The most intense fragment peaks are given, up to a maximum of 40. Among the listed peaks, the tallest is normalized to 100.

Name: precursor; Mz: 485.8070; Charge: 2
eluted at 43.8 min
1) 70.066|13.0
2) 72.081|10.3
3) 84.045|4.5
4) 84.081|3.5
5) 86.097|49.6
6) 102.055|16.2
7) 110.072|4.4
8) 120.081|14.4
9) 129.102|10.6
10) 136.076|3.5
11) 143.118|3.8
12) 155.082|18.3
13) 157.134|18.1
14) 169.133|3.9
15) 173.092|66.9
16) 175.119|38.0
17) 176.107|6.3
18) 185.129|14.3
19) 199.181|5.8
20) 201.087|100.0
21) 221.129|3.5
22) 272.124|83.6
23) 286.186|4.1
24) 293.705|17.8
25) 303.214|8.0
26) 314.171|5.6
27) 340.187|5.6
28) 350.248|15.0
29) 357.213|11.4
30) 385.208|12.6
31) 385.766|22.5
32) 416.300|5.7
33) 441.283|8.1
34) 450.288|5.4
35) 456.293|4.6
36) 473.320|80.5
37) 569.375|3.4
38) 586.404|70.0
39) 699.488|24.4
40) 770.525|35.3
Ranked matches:
1. AELAIIGRK	75%
Fragment annotation:
201.087	b2
473.320	y4
586.404	y5
173.092	a2
86.097	L/I immonium
770.525	y7
385.766	y7^2+
157.134	int LA-28
293.705	y5^2+
102.055	E immonium
185.129	int LA
385.208	b4
357.213	a4
129.102	y1-18
441.283	y8-18^2+
303.214	y2
314.171	b3
450.288	y8^2+
456.293	y4-17
84.045	E-18 immonium
286.186	y2-17
84.081	K-17 immonium
569.375	y5-17

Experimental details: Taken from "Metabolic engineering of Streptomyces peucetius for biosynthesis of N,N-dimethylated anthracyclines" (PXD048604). Sample from Streptomyces peucetius subsp. caesius. Peptides were generated by digestion with trypsin. The instrument was Q Exactive HF, and the fragmentation method was HCD.